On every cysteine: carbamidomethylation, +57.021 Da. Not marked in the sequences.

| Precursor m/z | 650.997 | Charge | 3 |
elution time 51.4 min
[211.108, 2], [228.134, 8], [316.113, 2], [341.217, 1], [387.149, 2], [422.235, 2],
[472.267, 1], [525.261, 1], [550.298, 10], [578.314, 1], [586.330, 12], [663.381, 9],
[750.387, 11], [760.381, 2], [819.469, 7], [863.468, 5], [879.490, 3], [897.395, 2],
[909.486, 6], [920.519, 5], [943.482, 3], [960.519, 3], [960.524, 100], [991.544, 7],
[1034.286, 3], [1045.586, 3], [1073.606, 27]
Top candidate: ADEAAASATTAATGVLGAGFAK
Match probability: 90%
Modifications: none | Elemental formula: C83H135N23O31 | Theoretical neutral mass: 1949.9694 Da | Matched intensity: 18% | Backbone bonds with an ion: 8 of 21 | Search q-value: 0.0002 | From protein: Uncharacterized protein (CHLRE_03g145647v5, A0A2K3DVC5) | Stretches of unproven order: A1-E3, A5-A11, G14-V15, G17-A18, G19-K22
Labelled peaks: 422.235 = y4, 550.298 = y6, 663.381 = y7, 819.469 = y9, 920.519 = y10, 991.544 = y11, 316.113 = b3, 387.149 = b4

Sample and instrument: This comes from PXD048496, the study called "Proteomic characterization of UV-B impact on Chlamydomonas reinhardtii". Derived from Chlamydomonas reinhardtii. Sample details: material: cells, membrane-enriched pellet; treatment: UV-B; time: 16 h; medium: High Salt Medium. Digest: trypsin. MS instrument: Q Exactive HF.